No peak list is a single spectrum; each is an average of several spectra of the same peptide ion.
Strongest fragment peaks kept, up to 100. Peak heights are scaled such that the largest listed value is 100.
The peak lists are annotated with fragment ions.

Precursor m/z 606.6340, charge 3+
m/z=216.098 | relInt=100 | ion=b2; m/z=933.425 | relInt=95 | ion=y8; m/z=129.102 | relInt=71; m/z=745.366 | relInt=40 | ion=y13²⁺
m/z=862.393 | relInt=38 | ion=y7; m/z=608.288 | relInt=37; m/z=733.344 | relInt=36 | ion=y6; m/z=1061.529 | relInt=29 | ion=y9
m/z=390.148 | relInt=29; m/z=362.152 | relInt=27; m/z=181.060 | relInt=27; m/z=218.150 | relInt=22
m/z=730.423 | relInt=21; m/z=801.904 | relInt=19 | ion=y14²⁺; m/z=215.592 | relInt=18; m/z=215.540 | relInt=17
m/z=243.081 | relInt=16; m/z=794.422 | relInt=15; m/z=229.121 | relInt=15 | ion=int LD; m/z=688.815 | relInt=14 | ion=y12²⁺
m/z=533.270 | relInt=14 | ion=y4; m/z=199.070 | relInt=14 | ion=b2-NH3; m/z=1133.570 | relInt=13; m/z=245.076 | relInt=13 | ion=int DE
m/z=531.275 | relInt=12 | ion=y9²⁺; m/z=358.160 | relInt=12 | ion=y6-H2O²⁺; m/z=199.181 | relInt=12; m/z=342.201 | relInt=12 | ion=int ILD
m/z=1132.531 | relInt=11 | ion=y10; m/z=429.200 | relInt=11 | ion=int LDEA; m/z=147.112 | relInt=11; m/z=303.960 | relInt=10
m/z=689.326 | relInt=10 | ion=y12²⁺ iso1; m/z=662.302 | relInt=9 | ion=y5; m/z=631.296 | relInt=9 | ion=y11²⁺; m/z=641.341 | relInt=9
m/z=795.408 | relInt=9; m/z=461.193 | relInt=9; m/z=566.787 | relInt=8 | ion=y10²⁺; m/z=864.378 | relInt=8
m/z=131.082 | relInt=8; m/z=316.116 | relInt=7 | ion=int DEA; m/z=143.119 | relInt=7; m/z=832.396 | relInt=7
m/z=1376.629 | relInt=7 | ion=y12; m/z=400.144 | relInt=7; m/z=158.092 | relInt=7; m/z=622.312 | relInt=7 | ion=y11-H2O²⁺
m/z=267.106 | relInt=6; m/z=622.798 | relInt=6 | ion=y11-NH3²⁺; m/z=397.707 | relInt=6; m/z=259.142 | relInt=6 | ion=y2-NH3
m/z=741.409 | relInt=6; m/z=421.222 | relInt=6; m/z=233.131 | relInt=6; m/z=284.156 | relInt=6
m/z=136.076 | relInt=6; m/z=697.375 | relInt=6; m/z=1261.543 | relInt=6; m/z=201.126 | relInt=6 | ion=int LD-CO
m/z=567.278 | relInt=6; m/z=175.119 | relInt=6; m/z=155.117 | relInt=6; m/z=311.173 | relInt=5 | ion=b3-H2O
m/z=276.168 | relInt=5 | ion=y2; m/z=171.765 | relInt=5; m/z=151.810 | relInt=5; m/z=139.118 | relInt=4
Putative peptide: SQILDEAKAEAEQERT (prob. 99%)
PTMs: none
Chemical formula: C74H124N22O31
Theoretical neutral mass: 1816.8803 Da
Intensity explained: 53%
Bonds covered: 12 of 15
From protein: ATP synthase subunit b (atpF, P0ABA0)

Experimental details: The origin of the sample is Escherichia coli. These are HCD spectra.